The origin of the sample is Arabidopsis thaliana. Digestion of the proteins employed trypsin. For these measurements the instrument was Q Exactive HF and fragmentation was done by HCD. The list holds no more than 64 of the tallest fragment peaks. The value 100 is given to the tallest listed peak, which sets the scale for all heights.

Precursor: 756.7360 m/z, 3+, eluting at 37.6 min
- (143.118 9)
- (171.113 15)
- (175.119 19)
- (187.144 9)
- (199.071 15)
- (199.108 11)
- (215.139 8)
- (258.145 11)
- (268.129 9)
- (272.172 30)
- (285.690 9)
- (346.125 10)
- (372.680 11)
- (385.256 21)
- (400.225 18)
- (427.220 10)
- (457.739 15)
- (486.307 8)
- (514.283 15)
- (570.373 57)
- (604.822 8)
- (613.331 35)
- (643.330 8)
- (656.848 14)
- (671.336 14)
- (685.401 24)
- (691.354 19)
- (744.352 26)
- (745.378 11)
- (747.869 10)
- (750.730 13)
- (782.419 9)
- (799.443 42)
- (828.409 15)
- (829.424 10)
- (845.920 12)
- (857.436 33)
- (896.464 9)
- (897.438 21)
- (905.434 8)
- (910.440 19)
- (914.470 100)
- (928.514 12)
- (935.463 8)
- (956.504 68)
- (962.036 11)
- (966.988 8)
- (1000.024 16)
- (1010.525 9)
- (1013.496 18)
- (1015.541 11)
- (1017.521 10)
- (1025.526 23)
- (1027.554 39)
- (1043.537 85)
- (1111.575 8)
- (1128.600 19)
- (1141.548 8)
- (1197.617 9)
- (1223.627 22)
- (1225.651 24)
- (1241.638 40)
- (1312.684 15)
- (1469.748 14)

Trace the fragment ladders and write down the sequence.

Precursor at m/z 756.7360 and 3+, hence neutral mass 2267.186 Da.

y series read C-terminus first; origin at water plus a proton (19.018):
y1 175.119: +156.101 = R
y2 272.172: +97.053 = P
y3 385.256: +113.084 = L/I
y5 570.373: +185.117 = possibly G + K
y6 685.401: +115.028 = D
y7 799.443: +114.042 = N
y8 914.470: +115.027 = D
y9 1027.554: +113.084 = L/I
y10 1128.600: +101.046 = T
y11 1225.651: +97.051 = P
y12 1312.684: +87.033 = S
Step from the last y ion to MH+: 955.51 = an unresolved gap

For the b series, read from the N-terminus and start from a proton (1.007):
b ion 346.125: +345.118 = an unresolved gap
b ion 744.352: +398.227 = an unresolved gap
b ion 857.436: +113.084 = L/I
b ion 956.504: +99.068 = V
b ion 1043.537: +87.033 = S
b ion 1241.638: +198.101 = possibly P + T
b ion 1469.748: +228.110 = possibly D + L/I, or E + V, or M + P

That gives {345.118}{398.227}LVSPTLDND{185.117}LPR; these steps do not settle the rest. I and L are not distinguished.

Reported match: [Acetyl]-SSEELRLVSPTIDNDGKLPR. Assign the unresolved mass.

[Acetyl]-SSE accounts for the 345.118 gap (calc. 345.117).
ELR accounts for the 398.227 gap (calc. 398.228).
GK accounts for the 185.117 gap (calc. 185.116).
Whole peptide: calculated 2267.176 Da, measured 2267.186.

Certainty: 99%
Annotated peaks: 914.470 = y8, 1043.537 = b9, 956.504 = b8, 570.373 = y5, 799.443 = y7, 1241.638 = b11, 1027.554 = y9, 613.331 = y11^2, 857.436 = b7, 272.172 = y2, 744.352 = b6, 1225.651 = y11, 685.401 = y6, 1025.526 = b9-18, 1223.627 = b11-18, 385.256 = y3, 897.438 = y8-17, 1128.600 = y10, 175.119 = y1, 400.225 = y7^2, 457.739 = y8^2, 1312.684 = y12, 199.071 = b2-18, 514.283 = y9^2, 171.113 = internal-PT-28, 656.848 = y12^2, 1469.748 = b13, 750.730 = parent-18^3, 928.514 = a8, 1015.541 = a9, 199.108 = internal-PT, 962.036 = y17^2, 372.680 = b6^2, 346.125 = b3, 427.220 = internal-PTID, 187.144 = internal-TI-28, 285.690 = y5^2, 1010.525 = y9-17, 896.464 = y8-18, 782.419 = y7-17, 604.822 = y11-17^2, 215.139 = internal-TI, 1111.575 = y10-17